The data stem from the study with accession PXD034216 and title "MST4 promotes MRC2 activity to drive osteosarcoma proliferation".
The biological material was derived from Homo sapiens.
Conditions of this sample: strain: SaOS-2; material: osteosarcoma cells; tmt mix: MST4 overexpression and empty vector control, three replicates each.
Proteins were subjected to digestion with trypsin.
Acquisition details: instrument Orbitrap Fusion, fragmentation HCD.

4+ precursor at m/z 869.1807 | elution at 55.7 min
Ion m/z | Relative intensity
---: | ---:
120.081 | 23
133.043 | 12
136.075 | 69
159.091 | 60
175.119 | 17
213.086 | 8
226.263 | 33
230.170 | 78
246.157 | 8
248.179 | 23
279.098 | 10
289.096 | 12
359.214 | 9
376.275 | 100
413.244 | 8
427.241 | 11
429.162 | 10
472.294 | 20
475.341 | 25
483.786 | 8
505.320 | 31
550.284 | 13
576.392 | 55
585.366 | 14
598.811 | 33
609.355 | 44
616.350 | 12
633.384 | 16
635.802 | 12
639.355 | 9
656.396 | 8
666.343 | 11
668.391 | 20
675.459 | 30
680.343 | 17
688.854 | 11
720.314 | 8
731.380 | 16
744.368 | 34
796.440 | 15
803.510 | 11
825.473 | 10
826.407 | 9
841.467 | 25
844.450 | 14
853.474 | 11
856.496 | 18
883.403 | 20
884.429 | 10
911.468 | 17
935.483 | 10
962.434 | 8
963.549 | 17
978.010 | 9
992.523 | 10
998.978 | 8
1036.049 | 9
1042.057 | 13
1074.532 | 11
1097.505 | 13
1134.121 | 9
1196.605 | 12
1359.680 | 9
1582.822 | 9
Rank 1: (+229.16)-EIHPFIDDYQYDTEESLWC(+57.02)QVTVK(+229.16)
Reliability: firm, 99%
Mods: a TMT 6/10/11-plex tag on the N-terminus, carbamidomethylation on C19 and a TMT 6/10/11-plex tag on K24
Elemental formula: C152[13C]8H235N33[15N]2O49S
Share of listed intensity explained: 61%
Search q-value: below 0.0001
Residues whose order the peaks leave open: P4-F5, Y11-D12, T13-W18
Ion assignments:
  120.081 imm. F
  133.043 imm. C(cam)
  136.075 imm. Y
  159.091 imm. W
  230.170 intact tag
  279.098 int. DY
  289.096 int. C(+57.02)Q
  359.214 b1
  376.275 y1
  427.241 b5^2
  472.294 b2
  475.341 y2
  483.786 b6^2
  576.392 y3
  598.811 b8^2
  609.355 b3
  675.459 y4
  680.343 b9^2
  731.380 y10-NH3^2
  744.368 b10^2
  803.510 y5
  853.474 b5
  883.403 b12^2
  963.549 y6
  1097.505 b16-H2O^2
  1196.605 b8
  1359.680 b9